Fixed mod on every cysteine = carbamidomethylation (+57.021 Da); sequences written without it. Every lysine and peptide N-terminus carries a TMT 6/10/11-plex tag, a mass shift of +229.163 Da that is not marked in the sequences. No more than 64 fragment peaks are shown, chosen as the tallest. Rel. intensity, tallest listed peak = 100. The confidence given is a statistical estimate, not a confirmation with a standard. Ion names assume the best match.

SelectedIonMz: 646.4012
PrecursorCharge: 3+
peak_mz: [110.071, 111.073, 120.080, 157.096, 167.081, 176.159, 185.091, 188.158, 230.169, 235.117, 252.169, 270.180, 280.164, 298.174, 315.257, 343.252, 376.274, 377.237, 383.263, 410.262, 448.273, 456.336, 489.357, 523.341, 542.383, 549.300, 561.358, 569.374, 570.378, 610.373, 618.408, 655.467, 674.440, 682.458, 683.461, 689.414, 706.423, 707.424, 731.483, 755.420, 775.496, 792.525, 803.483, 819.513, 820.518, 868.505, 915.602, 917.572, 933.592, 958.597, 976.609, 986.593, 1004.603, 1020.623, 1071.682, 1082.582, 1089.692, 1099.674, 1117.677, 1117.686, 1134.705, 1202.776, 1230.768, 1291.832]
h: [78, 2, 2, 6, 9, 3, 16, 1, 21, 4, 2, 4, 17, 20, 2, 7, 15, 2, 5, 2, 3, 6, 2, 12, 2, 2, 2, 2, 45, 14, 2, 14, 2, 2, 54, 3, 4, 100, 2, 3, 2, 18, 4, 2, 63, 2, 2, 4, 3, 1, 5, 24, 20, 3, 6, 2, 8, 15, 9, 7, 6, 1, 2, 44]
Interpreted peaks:
ion	m/z
y1 +K	376.274
y2 +F	523.341
y3 +S	610.373
y4 +P	707.424
y6 +LL	933.592
y7 +S	1020.623
y8 +P	1117.677
b1 +L	343.252
b2 +L	456.336
b3 +N	570.378
b4 +I	683.461
b5 +H	820.518
b6 +P	917.572
b7 +S	1004.603
b8 +L	1117.686
b9 +L	1230.768
y4-H2O	689.414
b7-H2O	986.593
b8-H2O	1099.674
a1	315.257
a3	542.383
a4	655.467
a5	792.525
a7	976.609
a8	1089.692
a9	1202.776
PS-CO internal	157.096
PS-H2O internal	167.081
PS internal	185.091
HP internal	235.117
PSL-H2O internal	280.164
PSL internal	298.174
imm H	110.071
imm F	120.080
cleaved tag	230.169
imm H+i	111.073
Top candidate: LLNIHPSLLPSFK
Certainty: very strong, 99%
Calculated monoisotopic mass: 1936.1915 Da; Bonds covered: 12 of 12; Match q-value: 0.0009; Protein: Trifunctional purine biosynthetic protein adenosine-3 (NEMVEDRAFT_v1g114087, A7SD96); Species: Nematostella vectensis; Precursor neutral mass: 1936.182 Da; Order not shown by the fragments: none

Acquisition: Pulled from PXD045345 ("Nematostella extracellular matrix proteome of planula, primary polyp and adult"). Organism of origin: Nematostella vectensis. Sample details: material: decellularized mesoglea (extracellular matrix). Proteins were digested with trypsin. The instrument used was Q Exactive.